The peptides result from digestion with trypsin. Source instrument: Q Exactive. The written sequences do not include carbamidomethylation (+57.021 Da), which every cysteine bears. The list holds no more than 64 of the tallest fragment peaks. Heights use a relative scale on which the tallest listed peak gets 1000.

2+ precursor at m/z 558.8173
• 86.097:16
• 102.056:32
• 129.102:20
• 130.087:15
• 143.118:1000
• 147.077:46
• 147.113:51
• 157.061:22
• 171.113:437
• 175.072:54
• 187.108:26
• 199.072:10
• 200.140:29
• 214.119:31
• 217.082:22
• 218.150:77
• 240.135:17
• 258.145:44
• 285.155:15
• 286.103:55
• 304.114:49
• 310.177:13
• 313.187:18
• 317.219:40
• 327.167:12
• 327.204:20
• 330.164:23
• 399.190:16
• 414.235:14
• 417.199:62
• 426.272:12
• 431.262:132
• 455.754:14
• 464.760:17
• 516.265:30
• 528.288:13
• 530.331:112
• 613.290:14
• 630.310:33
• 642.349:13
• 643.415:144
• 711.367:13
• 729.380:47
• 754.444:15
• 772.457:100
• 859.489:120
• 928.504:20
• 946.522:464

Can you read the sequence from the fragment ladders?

The precursor ion at m/z 558.8173 carries charge 2+, so its neutral mass is 1115.620 Da.

y ladder, starting at 19.018 for water plus a proton, read from the C-terminus:
y1 147.113: +128.095 = K
y2 218.150: +71.037 = A
y3 317.219: +99.069 = V
y4 431.262: +114.043 = N
y5 530.331: +99.069 = V
y6 643.415: +113.084 = L/I
y7 772.457: +129.042 = E
y8 859.489: +87.032 = S
y9 946.522: +87.033 = S
MH+ exceeds the last y ion by 170.11, corresponding to tentatively A + V, or G + L/I, order unknown

Beginning at a proton (1.007), read the b ions from the N-terminus:
b2 171.113: +170.106 = tentatively A + V, or G + L/I, order unknown
b3 258.145: +87.032 = S

Sequence with mass gaps: <170.106>SSELVNVAK. Leu and Ile weigh the same, so both are written L.

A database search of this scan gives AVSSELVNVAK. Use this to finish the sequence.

AV weighs 170.106, for the gap of 170.106.
Whole peptide: calculated 1115.619 Da, measured 1115.620.

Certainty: very strong
Peak labels: immonium L/I 86.097 | immonium E 102.056 | y1-H2O+ 129.102 | y1-NH3+ 130.087 | a2+ 143.118 | internal SS-CO 147.077 | y1+ 147.113 | internal SS-H2O 157.061 | b2+ 171.113 | internal SS 175.072 | internal VS 187.108 | internal SE-H2O 199.072 | y2-H2O+ 200.140 | internal VN 214.119 | internal SE 217.082 | y2+ 218.150 | b3-H2O+ 240.135 | b3+ 258.145 | internal NVA 285.155 | internal SSE-H2O 286.103 | internal SSE 304.114 | internal VNV 313.187 | y3+ 317.219 | b4-H2O+ 327.167 | internal LVN 327.204 | internal SEL 330.164 | y4-NH3+ 414.235 | internal SSEL 417.199 | internal LVNV 426.272 | y4+ 431.262 | y9-H2O++ 464.760 | y5+ 530.331 | y6+ 643.415 | y7-H2O+ 754.444 | y7+ 772.457 | y8+ 859.489 | y9-H2O+ 928.504 | y9+ 946.522